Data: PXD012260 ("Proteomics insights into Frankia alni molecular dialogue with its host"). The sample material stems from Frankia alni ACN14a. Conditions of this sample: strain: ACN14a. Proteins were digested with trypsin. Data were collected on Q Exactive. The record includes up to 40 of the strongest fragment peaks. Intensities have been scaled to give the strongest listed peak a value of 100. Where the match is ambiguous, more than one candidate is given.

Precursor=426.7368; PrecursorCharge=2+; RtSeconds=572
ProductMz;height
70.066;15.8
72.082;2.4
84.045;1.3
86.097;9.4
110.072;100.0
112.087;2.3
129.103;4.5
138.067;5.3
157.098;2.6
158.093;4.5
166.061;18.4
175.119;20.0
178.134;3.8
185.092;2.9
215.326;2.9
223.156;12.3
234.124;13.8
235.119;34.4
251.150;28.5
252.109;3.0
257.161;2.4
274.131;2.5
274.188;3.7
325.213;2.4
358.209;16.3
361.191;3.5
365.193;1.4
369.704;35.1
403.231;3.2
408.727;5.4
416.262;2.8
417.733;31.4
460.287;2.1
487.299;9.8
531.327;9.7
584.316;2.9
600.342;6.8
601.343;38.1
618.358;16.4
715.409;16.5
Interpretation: HPSASVVR 99%
Mods: none
Monoisotopic mass: 851.4613 Da
Precursor error: -2.7 ppm
Backbone bonds with an ion: 6 of 7
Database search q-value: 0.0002
Source protein: DUF742 domain-containing protein (FRAAL0485, Q0RTE1)
Protein positions: 93-100
Taxon: Frankia alni
Ion assignments: 70.066 = imm(P); 72.082 = imm(V); 110.072 = imm(H); 112.087 = imm(R-NH3); 157.098 = int. PS-CO; 158.093 = y1-NH3; 175.119 = y1; 185.092 = int. PS; 235.119 = b2; 257.161 = y2-NH3; 274.188 = y2; 358.209 = y7++; 417.733 = prec-H2O++; 460.287 = y4; 531.327 = y5; 600.342 = y6-H2O; 618.358 = y6; 715.409 = y7
Likely co-fragmented peptide: LHNAQLR/2 at m/z 426.25, with 251.150 = b2; 365.193 = b3; 416.262 = y3; 487.299 = y4; 601.343 = y5